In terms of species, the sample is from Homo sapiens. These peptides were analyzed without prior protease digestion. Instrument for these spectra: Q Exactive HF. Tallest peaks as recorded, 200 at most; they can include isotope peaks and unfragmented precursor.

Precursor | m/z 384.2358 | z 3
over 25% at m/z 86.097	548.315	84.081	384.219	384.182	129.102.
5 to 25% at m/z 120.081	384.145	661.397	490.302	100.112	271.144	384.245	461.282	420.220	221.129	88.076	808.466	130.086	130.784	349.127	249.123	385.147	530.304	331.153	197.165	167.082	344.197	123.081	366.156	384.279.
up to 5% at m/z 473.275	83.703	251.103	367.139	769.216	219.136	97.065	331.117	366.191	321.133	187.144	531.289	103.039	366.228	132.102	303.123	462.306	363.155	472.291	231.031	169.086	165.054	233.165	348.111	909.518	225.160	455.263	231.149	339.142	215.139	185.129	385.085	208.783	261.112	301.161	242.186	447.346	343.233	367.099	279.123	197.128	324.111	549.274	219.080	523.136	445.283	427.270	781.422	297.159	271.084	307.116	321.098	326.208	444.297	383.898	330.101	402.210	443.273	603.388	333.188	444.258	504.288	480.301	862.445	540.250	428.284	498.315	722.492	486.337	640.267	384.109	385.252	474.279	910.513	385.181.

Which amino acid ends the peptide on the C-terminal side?
Lysine, K.

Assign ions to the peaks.
461.282 [y_4+]; 231.149 [y_4++]; 548.315 [y_5+]; 661.397 [y_6+]; 808.466 [y_7+]; 909.518 [y_8+]; 455.263 [y_8++]; 242.186 [b_2+]; 343.233 [b_3+]; 490.302 [b_4+]; 603.388 [b_5+]; 129.102 [y_1-H2O+]; 130.086 [y_1-NH3+]; 443.273 [y_4-H2O+]; 444.258 [y_4-NH3+]; 530.304 [y_5-H2O+]; 531.289 [y_5-NH3+]; 225.160 [b_2-NH3+]; 326.208 [b_3-NH3+]; 472.291 [b_4-H2O+]; 473.275 [b_4-NH3+]; 462.306 [a_4+]; 187.144 [int. LT-CO]; 197.128 [int. LT-H2O]; 215.139 [int. LT]; 221.129 [int. TF-CO]; 249.123 [int. TF]; 301.161 [int. SGR]; 402.210 [int. SGRT]; 84.081 [imm(K-NH3)]; 86.097 [imm(L/I)]; 120.081 [imm(F)]; 474.279 [b_4-NH3+ isotope]

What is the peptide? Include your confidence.
- KLTFISGRTK, 0.99

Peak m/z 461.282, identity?
The annotation at m/z 461.282 is y_4+, which stands for the last 4 residues (GRTK), charge 1+.

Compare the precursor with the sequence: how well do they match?
The m/z should be 384.2363 in theory, so the error is -1.2 ppm.

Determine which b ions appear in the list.
b2, b3, b4 and b5.

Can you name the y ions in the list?
y4, y5, y6, y7 and y8.